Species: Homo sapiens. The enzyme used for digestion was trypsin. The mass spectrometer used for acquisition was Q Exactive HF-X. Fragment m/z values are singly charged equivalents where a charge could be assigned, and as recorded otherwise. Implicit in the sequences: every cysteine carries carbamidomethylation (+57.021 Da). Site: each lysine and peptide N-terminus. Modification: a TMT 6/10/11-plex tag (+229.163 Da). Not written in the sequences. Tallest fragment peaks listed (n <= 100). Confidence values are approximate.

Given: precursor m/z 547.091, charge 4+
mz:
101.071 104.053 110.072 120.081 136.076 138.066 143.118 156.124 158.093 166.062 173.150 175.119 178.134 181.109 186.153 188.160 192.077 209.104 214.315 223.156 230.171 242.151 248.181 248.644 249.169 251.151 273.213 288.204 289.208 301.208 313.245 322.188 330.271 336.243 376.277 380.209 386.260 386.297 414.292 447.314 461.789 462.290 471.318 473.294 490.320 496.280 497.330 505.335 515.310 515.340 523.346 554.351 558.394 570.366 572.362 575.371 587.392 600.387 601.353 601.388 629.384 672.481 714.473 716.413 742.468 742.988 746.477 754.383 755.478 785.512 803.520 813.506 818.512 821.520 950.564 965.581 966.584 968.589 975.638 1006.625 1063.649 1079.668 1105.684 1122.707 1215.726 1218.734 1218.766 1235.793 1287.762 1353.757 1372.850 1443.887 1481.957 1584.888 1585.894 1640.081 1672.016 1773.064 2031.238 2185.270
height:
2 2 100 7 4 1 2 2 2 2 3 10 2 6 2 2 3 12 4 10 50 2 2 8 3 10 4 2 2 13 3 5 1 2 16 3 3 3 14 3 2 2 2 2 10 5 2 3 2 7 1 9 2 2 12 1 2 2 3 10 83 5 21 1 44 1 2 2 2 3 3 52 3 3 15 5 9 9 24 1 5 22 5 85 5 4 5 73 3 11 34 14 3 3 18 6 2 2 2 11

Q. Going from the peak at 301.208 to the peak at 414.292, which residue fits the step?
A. Gap of 113.084 observed, consistent with residue mass 113.084 for leucine or isoleucine (L/I).

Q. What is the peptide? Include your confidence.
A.
  ALTGGIAHLFKQNK (confident, 99%)

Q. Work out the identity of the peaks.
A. 101.071 immonium Q | 110.072 immonium H | 120.081 immonium F | 181.109 internal-AH-CO | 209.104 internal-AH | 223.156 internal-HL-CO | 230.171 cleaved tag | 242.151 internal-GIA | 251.151 internal-HL | 273.213 a1 | 301.208 b1 | 322.188 internal-IAH | 376.277 y1 | 386.297 a2 | 414.292 b2 | 473.294 y2-NH3 | 490.320 y2 | 497.330 b3-H2O | 505.335 internal-FK | 515.340 b3 | 554.351 b4-H2O | 572.362 b4 | 601.353 y3-NH3 | 601.388 a5 | 629.384 b5 | 714.473 a6 | 742.468 b6 | 746.477 internal-LFKQ | 755.478 internal-HLFK | 785.512 a7 | 813.506 b7 | 950.564 b8 | 975.638 y4 | 1063.649 b9 | 1105.684 y5-NH3 | 1122.707 y5 | 1218.766 y6-NH3 | 1235.793 y6 | 1372.850 y7 | 1443.887 y8

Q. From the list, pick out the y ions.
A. y1, y2, y4, y5, y6, y7 and y8.

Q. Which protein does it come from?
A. Dihydrolipoyl dehydrogenase, mitochondrial (DLD, P09622), residues 133 to 146.

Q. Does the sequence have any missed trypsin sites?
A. 1: after K11.

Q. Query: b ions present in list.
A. b1, b2, b3, b4, b5, b6, b7, b8 and b9.